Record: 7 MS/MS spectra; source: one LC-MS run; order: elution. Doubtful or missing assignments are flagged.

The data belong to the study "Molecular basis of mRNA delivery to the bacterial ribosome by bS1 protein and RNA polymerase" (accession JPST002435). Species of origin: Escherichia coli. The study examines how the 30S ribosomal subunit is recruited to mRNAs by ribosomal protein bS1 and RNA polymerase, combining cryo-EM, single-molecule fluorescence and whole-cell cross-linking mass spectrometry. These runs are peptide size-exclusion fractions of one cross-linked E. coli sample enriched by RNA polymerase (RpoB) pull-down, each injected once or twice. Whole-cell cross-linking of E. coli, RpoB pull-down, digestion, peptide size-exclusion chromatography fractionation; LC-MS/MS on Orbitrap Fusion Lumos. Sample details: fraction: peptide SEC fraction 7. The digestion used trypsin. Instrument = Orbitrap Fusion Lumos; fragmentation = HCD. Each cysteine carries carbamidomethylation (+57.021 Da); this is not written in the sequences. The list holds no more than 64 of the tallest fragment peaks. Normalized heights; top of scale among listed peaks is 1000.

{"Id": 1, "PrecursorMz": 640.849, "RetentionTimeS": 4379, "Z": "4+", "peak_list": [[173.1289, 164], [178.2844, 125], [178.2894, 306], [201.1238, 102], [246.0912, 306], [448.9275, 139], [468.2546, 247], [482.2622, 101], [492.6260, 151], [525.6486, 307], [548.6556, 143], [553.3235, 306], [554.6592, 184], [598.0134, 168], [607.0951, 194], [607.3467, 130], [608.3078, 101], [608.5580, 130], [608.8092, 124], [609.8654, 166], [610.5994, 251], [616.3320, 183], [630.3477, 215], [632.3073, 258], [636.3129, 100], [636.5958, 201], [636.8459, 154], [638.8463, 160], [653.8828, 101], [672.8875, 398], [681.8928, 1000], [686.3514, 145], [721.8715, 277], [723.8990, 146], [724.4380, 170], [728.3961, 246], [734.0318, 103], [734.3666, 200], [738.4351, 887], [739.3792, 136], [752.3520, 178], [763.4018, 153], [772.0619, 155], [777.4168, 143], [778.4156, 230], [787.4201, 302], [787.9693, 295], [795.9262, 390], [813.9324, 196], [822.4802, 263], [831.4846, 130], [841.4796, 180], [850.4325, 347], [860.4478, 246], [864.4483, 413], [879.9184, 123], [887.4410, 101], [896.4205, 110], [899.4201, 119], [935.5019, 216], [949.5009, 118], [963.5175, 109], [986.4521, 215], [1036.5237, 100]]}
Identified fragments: y11++ at 638.8463; y13++ +GI at 723.8990; y15++ +GS at 795.9262; y16++ +E at 860.4478; y21+++ at 787.4201; b2 +SL at 201.1238; b6 at 728.3961; b7 +I at 841.4796; a2 at 173.1289
Best match: SLLREEIEGSGILSKDDIIDVMK
Probability correct: 0.90
Could also be: none close

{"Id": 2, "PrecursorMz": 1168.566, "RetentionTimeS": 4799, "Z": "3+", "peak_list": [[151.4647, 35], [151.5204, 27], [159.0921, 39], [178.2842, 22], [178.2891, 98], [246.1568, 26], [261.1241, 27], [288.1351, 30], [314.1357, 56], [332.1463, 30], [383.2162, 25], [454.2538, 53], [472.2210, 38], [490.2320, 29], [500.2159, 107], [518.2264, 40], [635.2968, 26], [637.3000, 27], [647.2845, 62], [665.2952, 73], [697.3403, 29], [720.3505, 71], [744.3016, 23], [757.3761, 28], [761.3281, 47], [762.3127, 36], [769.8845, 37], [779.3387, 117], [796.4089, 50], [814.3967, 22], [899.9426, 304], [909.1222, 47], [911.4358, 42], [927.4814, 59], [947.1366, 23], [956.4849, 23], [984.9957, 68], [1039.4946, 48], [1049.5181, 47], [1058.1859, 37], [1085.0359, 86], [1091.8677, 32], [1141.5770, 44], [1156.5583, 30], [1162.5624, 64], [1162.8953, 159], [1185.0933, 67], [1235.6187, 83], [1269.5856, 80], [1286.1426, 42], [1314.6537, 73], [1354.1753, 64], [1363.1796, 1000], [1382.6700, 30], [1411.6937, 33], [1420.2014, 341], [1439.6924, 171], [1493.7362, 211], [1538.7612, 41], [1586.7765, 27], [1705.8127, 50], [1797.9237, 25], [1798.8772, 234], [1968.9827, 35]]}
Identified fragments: y2 +AR at 246.1568; y3 +H at 383.2162; y4 +A at 454.2538; y6 +QD at 697.3403; y7 +V at 796.4089; y8 +D at 911.4358; y9 +Q at 1039.4946; y11 +TE at 1269.5856; y11++ at 635.2968; y12 +L at 1382.6700; y13 +G at 1439.6924; y13++ at 720.3505; y14 +V at 1538.7612; y14++ at 769.8845; y16 +PY at 1798.8772; y16++ at 899.9426; y17++ +L at 956.4849; y18 +G at 1968.9827; y18++ at 984.9957; y19++ +E at 1049.5181; y20++ +A at 1085.0359; y21++ +L at 1141.5770; y22++ +S at 1185.0933; y23++ +T at 1235.6187; y24++ +T at 1286.1426; y25++ +G at 1314.6537; y26++ +P at 1363.1796; y27++ +N at 1420.2014; y28++ +F at 1493.7362; y29++ +W at 1586.7765; y29+++ at 1058.1859; y30+++ +T at 1091.8677; b3 +ETT at 332.1463; b4 +W at 518.2264; b5 +F at 665.2952; b6 +N at 779.3387; b16 at 1705.8127; y26-H2O++ at 1354.1753; y27-NH3++ at 1411.6937; b3-H2O at 314.1357; b4-H2O at 500.2159; b5-H2O at 647.2845; b6-H2O at 761.3281; b6-NH3 at 762.3127; a4 at 490.2320; a5 at 637.3000; precursor-H2O+++ at 1162.5624; precursor-NH3+++ at 1162.8953; internal-PY at 261.1241; internal-TW at 288.1351; immonium W at 159.0921
Best match: ETTWFNPGTTSLAEGLPYVGLTEQDVQDAHAR
Probability correct: 0.99
Could also be: none close

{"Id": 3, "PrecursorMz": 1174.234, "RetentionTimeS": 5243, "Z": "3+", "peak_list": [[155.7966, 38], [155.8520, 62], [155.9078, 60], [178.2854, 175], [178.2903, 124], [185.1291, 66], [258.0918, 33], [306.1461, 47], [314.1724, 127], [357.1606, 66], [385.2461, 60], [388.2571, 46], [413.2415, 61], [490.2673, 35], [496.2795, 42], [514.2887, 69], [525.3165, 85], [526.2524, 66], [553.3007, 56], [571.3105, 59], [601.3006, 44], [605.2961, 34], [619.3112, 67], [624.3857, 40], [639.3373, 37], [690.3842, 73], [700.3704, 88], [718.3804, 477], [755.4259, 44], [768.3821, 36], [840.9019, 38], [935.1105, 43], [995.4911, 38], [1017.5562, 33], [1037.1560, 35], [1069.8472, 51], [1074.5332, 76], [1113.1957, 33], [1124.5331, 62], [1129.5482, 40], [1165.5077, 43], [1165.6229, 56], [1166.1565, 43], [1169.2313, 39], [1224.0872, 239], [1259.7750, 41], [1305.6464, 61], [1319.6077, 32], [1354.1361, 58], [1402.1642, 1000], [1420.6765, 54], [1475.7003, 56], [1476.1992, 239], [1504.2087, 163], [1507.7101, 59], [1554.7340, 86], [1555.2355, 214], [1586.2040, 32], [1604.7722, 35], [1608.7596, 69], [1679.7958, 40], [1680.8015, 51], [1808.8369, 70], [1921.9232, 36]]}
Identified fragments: y4 at 388.2571; y5 +H at 525.3165; y6 +V at 624.3857; y7 +M at 755.4259; y9 +YV at 1017.5562; y12 +CGA at 1305.6464; y13 +D at 1420.6765; y14 +S at 1507.7101; y15 +T at 1608.7596; y16 +A at 1679.7958; y17 +E at 1808.8369; y18 +I at 1921.9232; y23++ at 1224.0872; y26++ +PCV at 1402.1642; y27++ +F at 1475.7003; y28++ +G at 1504.2087; y29++ +T at 1554.7340; y30+++ +V at 1069.8472; b2 +LA at 185.1291; b3 +E at 314.1724; b4 +V at 413.2415; b5 +T at 514.2887; b6 +G at 571.3105; b7 +F at 718.3804; b10 +PCV at 1074.5332; b5-H2O at 496.2795; b6-H2O at 553.3007; b7-H2O at 700.3704; a4 at 385.2461; a7 at 690.3842; internal-PC at 258.0918; internal-TGF at 306.1461; internal-PCV at 357.1606; internal-PAEDL at 526.2524; internal-PAEDLI at 639.3373; y29++ 13C at 1555.2355; y16 13C at 1680.8015
Best match: LAEVTGFPCVPAEDLIEATSDCGAYVMVHGALK
Probability correct: 0.99
Could also be: none close

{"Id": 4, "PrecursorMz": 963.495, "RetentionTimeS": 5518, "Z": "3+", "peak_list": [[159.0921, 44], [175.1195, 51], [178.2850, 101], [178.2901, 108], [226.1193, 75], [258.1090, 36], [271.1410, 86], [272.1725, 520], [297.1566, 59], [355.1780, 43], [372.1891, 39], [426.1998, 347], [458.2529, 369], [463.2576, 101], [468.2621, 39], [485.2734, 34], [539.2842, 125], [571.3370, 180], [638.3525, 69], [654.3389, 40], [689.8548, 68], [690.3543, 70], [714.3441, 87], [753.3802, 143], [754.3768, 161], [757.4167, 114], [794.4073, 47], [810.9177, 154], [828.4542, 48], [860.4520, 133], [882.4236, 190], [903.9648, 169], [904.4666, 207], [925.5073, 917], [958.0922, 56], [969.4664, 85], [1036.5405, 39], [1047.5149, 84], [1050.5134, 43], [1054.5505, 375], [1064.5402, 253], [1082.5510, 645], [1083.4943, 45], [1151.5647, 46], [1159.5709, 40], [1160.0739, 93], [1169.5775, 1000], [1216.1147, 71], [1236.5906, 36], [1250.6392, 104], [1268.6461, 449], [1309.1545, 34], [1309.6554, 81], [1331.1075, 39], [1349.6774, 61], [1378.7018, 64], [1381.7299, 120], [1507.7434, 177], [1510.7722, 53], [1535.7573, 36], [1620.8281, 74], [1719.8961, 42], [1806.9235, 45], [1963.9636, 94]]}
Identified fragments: y1 +R at 175.1195; y2 +P at 272.1725; y3 +W at 458.2529; y4 +L at 571.3370; y5 +W at 757.4167; y6 +A at 828.4542; y7 +P at 925.5073; y7++ at 463.2576; y8 +E at 1054.5505; y9 +D at 1169.5775; y10 +V at 1268.6461; y11 +L at 1381.7299; y12 +E at 1510.7722; y16 at 1806.9235; y16++ at 903.9648; b3 +NGV at 271.1410; b4 +T at 372.1891; b5 +L at 485.2734; b7 +ND at 714.3441; b10 +GPT at 969.4664; b11 +L at 1082.5510; b13 +PA at 1250.6392; b15 +GA at 1378.7018; b16 +E at 1507.7434; b17 +L at 1620.8281; b18 +V at 1719.8961; b20 +DE at 1963.9636; y8-H2O at 1036.5405; y9-H2O at 1151.5647; y14-H2O++ at 810.9177; b11-H2O at 1064.5402; internal-PAG at 226.1193; internal-GAE at 258.1090; internal-PAGA at 297.1566; internal-PAW at 355.1780; internal-PAGAE at 426.1998; internal-PAWL at 468.2621; internal-PAGAEL at 539.2842; internal-PAWLW at 654.3389; immonium W at 159.0921; y16++ 13C at 904.4666
Best match: NGVTLNDGPTLPAGAELVDEPAWLWPR
Probability correct: 0.99
Could also be: none close

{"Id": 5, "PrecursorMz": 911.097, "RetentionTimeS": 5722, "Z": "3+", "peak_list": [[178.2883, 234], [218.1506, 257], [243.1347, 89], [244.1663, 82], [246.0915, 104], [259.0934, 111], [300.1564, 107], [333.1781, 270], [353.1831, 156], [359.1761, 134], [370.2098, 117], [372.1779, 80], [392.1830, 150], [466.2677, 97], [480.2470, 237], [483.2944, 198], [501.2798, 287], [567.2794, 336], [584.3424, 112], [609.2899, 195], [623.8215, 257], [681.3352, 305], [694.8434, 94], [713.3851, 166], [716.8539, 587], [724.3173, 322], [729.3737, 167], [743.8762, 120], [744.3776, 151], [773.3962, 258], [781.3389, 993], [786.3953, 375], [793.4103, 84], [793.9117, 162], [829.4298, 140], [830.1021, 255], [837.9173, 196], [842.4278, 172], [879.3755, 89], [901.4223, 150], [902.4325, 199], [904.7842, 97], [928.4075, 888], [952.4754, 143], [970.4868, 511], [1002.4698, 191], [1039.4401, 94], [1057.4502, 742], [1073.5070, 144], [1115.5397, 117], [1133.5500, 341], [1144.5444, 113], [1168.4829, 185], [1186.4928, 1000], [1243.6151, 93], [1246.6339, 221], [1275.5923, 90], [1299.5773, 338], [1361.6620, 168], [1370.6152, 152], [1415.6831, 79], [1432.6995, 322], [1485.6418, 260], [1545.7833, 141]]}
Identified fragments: y2 +AK at 218.1506; y3 +D at 333.1781; y4 +F at 480.2470; y5 +E at 609.2899; y6 +D at 724.3173; y7 +G at 781.3389; y8 +F at 928.4075; y9 +E at 1057.4502; y10 +E at 1186.4928; y11 +L at 1299.5773; y12 +A at 1370.6152; y13 +D at 1485.6418; b3 +QQI at 370.2098; b4 +L at 483.2944; b5 +T at 584.3424; b6 +E at 713.3851; b7 +E at 842.4278; b8 +Q at 970.4868; b9 +Y at 1133.5500; b10 +L at 1246.6339; b11 +D at 1361.6620; b12 +A at 1432.6995; b13 +L at 1545.7833; y9-H2O at 1039.4401; y10-H2O at 1168.4829; b3-NH3 at 353.1831; b4-NH3 at 466.2677; b8-H2O at 952.4754; b9-H2O at 1115.5397; b12-NH3 at 1415.6831; internal-LE at 243.1347; internal-EE at 259.0934; internal-LDA at 300.1564; internal-LEE at 372.1779; internal-YLD at 392.1830
Best match: QQILTEEQYLDALEEFGDEFDAK
Probability correct: 0.99
Could also be: none close

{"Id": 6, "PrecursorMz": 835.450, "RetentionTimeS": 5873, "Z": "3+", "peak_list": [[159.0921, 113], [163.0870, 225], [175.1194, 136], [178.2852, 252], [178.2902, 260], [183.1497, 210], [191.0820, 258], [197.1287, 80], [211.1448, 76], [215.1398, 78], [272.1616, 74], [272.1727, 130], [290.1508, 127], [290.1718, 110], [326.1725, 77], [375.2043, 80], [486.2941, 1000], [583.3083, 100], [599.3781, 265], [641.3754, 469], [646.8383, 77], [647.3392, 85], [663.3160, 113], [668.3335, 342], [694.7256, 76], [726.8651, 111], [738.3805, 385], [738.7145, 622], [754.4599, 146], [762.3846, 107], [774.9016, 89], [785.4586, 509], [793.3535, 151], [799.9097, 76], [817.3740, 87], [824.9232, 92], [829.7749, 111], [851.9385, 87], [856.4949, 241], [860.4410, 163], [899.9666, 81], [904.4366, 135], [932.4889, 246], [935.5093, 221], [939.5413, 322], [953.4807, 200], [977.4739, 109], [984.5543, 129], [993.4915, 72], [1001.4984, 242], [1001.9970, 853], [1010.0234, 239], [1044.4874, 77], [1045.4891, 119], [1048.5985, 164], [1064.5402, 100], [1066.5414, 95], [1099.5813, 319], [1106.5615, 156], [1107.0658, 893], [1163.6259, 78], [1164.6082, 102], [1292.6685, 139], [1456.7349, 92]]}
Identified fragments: y1 +R at 175.1194; y6 at 641.3754; y7 +L at 754.4599; y9 +GQ at 939.5413; b10 at 1066.5414; b11++ +V at 583.3083; b14++ +ADT at 726.8651; b18++ at 932.4889; precursor-NH3+++ at 829.7749
Best match: HLLDGSLQAMVADTLGQLPALNAR
Probability correct: 0.90
Could also be: none close

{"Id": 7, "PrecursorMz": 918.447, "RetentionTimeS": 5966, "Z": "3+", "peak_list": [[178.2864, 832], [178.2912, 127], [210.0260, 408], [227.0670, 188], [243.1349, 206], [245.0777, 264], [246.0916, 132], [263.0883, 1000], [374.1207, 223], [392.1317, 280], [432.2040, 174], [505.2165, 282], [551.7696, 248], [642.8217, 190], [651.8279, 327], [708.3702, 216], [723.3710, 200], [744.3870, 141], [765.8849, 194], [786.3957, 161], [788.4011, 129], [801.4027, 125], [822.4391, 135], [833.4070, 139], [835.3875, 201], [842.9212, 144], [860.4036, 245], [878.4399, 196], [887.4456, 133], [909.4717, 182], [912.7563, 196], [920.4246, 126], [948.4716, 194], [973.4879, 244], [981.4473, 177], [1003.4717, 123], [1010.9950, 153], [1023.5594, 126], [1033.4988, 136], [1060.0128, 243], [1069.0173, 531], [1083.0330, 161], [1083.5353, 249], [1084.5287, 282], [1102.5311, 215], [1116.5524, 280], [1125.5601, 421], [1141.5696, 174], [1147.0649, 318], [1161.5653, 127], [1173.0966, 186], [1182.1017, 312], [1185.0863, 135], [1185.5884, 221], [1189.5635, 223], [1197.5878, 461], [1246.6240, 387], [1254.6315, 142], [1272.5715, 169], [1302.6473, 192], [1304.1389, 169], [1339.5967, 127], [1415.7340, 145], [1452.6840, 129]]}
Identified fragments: y3 +PCR at 432.2040; y6 +AQL at 744.3870; b18++ at 920.4246; b23++ at 1161.5653; precursor-NH3+++ at 912.7563
Best match: (pyro)-QFHEANNMTDALAALSAAVAAQLPCR
Probability correct: 0.50
Could also be: TGVNFGAGMTGGFAYVLDESGDFRKR isolated at M+1, 0.10